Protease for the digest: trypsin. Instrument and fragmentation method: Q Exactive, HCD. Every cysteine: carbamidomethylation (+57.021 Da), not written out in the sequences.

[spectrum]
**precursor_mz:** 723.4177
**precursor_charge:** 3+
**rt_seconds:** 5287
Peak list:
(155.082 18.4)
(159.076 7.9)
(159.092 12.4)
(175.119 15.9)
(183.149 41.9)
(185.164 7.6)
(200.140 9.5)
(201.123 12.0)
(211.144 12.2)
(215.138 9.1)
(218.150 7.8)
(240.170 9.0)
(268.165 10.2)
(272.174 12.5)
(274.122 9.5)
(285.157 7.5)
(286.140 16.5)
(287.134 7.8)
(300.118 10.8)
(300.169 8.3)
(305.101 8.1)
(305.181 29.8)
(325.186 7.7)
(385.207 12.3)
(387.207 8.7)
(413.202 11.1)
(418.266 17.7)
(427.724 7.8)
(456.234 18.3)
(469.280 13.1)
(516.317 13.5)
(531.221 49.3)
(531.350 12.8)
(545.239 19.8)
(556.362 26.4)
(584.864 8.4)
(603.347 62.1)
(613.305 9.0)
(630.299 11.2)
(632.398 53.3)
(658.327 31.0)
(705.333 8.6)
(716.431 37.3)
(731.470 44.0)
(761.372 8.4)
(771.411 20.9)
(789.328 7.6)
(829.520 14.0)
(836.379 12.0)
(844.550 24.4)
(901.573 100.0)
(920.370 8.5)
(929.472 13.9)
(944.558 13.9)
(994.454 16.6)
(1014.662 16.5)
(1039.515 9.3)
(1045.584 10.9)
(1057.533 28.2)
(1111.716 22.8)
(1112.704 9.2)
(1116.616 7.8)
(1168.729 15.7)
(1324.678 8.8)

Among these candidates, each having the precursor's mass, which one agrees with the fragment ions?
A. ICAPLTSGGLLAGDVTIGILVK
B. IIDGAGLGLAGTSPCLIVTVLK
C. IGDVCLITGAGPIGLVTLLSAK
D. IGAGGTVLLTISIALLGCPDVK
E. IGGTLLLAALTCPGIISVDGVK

Selected: C, IGDVCLITGAGPIGLVTLLSAK.

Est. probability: 99%
Matched peaks:
218.150 y2 +AK
305.181 y3 +S
418.266 y4 +L
531.350 y5 +L
632.398 y6 +T
731.470 y7 +V
844.550 y8 +L
901.573 y9 +G
1014.662 y10 +I
1111.716 y11 +P
556.362 y11++
1168.729 y12 +G
584.864 y12++
286.140 b3 +IGD
385.207 b4 +V
545.239 b5 +C
658.327 b6 +L
771.411 b7 +I
929.472 b9 +TG
1057.533 b11 +AG
1324.678 b14 +PIG
200.140 y2-H2O
201.123 y2-NH3
1039.515 b11-H2O
155.082 GP internal
159.076 TG internal
183.149 PI-CO internal
211.144 PI internal
215.138 IT internal
268.165 GPI internal
274.122 CL internal
287.134 TGAG internal
325.186 GPIG internal
387.207 CLI internal